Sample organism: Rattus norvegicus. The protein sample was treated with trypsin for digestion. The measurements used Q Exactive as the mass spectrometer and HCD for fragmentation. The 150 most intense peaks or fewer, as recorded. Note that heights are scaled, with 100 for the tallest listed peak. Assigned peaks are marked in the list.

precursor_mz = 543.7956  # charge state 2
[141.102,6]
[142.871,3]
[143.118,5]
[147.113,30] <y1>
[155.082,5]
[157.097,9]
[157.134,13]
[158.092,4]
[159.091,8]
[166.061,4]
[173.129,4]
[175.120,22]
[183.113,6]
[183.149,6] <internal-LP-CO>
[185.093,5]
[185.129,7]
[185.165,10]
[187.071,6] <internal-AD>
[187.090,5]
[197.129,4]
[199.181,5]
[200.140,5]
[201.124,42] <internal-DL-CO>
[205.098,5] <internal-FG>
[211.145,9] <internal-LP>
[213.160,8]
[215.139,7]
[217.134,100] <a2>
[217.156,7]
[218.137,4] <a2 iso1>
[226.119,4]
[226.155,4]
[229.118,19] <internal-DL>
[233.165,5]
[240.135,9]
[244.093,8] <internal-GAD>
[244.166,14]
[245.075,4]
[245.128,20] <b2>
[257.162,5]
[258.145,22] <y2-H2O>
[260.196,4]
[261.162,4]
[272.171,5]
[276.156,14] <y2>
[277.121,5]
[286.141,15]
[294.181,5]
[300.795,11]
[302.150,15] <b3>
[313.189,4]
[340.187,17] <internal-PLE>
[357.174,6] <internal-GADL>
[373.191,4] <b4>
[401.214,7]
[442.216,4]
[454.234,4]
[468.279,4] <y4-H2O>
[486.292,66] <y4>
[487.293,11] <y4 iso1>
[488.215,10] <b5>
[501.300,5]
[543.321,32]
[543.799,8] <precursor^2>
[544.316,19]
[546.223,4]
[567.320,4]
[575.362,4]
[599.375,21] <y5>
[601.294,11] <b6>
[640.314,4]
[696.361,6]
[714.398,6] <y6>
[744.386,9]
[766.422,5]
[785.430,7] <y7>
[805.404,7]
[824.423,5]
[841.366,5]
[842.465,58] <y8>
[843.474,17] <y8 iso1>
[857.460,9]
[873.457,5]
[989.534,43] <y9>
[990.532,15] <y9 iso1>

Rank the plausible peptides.
1. PFGADLPLEK: secure

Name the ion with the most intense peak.
The ion a2 accounts for m/z 217.134: the first 2 residues (PF), charge 1+, minus CO.

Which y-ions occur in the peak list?
y1, y2, y4, y5, y6, y7, y8 and y9.

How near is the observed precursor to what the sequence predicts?
Calculated m/z 543.7951 implies an error of +0.9 ppm.